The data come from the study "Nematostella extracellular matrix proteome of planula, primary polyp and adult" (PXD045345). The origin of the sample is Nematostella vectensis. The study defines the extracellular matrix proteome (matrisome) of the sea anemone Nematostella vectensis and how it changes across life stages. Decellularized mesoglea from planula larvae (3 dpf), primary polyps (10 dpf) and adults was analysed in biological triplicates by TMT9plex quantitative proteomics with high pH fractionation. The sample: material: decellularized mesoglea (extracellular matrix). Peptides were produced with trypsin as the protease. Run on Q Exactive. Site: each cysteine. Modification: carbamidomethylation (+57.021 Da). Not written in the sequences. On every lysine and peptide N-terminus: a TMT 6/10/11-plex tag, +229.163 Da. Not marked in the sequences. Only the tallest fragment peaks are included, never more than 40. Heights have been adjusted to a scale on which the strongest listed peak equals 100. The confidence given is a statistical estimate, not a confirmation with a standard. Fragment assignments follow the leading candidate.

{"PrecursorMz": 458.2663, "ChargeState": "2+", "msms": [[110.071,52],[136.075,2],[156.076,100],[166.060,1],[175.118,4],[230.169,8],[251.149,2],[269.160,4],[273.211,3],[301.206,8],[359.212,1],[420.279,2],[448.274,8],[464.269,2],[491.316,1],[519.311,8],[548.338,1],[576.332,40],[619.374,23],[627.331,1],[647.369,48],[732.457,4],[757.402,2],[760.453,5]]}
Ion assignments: 156.076: y1+ +H, 269.160: y2+ +I, 301.206: b1+ +A, 448.274: b2+ +F, 519.311: b3+ +A, 576.332: b4+ +G, 647.369: b5+ +A, 760.453: b6+ +I, 251.149: y2-H2O+, 273.211: a1+, 420.279: a2+, 491.316: a3+, 548.338: a4+, 619.374: a5+, 732.457: a6+, 110.071: imm H, 230.169: whole tag
Peptide call: AFAGAIH
P(correct): 0.99
Molecular formula: C40[13C]4H67N10[15N]O10 | Monoisotopic mass: 914.5177 Da | Precursor error: +0.4 ppm | Intensity explained: 96% | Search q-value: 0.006 | Measured neutral mass: 914.518 Da | Cleavage: one end was not made by the enzyme | Order not fixed by the main ion series: none